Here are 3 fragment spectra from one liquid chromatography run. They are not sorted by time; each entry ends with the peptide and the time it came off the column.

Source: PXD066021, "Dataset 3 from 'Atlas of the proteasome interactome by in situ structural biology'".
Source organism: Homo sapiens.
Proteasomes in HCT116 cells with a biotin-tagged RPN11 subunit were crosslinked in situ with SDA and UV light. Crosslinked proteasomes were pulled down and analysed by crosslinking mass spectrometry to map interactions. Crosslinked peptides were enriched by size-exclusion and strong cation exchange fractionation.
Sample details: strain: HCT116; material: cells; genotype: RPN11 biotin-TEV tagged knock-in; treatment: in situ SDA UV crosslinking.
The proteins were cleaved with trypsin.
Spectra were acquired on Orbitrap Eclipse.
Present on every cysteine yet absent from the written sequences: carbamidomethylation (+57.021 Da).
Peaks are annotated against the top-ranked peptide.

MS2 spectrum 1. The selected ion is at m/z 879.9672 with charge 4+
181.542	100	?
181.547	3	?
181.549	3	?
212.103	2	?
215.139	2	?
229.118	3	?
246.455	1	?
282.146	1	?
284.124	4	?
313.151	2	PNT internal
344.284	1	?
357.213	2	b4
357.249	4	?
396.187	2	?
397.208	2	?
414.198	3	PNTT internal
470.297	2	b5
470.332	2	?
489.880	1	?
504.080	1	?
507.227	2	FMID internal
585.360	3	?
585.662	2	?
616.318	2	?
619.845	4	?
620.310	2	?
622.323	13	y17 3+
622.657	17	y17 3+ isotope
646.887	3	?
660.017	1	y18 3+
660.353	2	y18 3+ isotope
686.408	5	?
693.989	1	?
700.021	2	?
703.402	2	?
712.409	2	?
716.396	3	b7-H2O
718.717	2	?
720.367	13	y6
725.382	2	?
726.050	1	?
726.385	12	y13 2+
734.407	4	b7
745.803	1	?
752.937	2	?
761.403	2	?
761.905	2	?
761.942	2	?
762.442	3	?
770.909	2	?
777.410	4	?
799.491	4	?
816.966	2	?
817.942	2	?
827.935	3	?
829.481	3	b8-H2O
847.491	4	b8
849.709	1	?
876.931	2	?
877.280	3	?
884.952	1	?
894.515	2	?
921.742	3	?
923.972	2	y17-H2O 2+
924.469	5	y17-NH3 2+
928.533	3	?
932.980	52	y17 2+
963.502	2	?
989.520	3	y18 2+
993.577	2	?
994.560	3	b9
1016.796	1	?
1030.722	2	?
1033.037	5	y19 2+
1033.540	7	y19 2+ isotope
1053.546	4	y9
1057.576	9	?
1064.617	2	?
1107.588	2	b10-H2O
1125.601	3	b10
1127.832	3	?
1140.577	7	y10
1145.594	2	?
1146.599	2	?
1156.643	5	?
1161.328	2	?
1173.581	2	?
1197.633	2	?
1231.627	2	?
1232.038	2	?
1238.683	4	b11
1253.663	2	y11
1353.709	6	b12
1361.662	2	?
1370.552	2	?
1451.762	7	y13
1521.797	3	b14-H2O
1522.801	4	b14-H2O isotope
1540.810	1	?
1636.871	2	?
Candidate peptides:
- IGSVLTYIFMIDVSLPNTTPTISPHVPEFTAR	near certain
Eluted at 102.4 min

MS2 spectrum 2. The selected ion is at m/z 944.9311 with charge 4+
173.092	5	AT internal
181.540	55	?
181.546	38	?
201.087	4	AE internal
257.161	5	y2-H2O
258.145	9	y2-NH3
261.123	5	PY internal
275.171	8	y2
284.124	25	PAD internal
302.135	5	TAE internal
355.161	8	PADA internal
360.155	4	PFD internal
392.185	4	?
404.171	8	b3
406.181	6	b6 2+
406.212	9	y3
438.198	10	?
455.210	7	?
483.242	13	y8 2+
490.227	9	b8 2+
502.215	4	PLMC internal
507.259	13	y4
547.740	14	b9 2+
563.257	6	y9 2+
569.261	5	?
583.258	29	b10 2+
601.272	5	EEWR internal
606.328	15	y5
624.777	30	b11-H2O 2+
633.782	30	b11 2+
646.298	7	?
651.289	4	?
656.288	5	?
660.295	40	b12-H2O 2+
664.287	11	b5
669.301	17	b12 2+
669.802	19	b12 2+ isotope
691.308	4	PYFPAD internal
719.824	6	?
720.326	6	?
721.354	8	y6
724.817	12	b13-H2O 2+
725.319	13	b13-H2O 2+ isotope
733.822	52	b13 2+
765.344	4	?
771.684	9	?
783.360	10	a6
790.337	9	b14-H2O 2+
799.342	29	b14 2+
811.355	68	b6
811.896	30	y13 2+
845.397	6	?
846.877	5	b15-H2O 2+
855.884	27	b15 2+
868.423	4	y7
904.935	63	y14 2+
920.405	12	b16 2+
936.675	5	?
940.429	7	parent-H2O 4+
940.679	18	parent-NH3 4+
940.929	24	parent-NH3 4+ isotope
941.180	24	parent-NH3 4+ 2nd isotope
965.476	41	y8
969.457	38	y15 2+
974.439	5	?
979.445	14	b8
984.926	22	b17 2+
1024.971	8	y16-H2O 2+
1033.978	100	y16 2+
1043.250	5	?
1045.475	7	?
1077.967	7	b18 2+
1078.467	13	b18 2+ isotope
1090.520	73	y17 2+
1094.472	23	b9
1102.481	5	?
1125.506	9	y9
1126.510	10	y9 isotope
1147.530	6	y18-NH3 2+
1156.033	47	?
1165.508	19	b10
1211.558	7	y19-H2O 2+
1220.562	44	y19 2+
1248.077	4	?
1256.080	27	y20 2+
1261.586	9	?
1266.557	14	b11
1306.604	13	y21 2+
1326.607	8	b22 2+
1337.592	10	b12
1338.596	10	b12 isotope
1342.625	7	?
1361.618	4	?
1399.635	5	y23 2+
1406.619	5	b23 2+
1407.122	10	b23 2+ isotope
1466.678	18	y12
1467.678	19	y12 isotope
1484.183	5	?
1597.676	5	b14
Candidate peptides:
- SCRPYFPADATAEMLEEWRPLMCPFDVTMQK	near certain
Eluted at 91.0 min

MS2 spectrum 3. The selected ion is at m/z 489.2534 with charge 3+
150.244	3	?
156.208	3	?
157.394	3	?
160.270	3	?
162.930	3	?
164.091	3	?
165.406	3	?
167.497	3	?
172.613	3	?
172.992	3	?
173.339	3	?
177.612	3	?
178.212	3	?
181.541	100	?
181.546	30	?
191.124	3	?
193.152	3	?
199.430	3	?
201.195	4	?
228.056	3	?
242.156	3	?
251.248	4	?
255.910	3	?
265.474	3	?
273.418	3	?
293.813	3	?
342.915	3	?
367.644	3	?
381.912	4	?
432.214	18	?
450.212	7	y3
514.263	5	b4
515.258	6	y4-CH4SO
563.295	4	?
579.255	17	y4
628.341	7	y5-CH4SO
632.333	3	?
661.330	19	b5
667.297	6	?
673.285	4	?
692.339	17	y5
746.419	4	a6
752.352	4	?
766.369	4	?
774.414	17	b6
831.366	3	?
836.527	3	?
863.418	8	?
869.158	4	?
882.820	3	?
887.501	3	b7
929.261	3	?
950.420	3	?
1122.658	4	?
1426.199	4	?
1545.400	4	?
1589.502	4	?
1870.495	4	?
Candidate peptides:
- ERVEFILEQM(+15.99)R	near certain
Eluted at 32.9 min